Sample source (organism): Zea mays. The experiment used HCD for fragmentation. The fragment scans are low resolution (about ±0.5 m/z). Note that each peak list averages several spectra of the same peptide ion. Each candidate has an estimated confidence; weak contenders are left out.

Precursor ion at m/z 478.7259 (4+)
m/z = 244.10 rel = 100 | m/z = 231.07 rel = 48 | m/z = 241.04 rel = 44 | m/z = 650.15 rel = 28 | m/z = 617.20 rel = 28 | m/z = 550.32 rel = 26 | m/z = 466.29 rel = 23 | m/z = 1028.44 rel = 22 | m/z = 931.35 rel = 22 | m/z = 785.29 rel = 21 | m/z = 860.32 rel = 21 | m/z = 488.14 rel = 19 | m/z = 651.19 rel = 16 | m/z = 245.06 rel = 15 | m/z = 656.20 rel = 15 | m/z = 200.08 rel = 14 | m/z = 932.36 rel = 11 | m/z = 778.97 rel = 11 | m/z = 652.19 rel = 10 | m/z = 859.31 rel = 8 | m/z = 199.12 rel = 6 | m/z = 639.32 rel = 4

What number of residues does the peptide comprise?
Length: 17 residues.

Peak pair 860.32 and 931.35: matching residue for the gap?
gap=71.03; residue=alanine (A); residue mass=71.04

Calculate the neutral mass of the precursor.
Subtract 1.00728 from the m/z and multiply the result by 4: 1910.874 Da.

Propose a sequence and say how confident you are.
EEPAKEEAPADKEDEPK (99%)

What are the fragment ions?
y2	244.10
a2	231.07
b2-H2O	241.04
y5	617.20
y10 2+	550.32
y8 2+	466.29
y9	1028.44
y8	931.35
a7	785.29
y7	860.32
y4	488.14
a6	656.20
y8 iso1	932.36
y14 2+	778.97
b12-H2O 2+	639.32

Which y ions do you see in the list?
y2, y4, y5, y7, y8, y9, y10 and y14.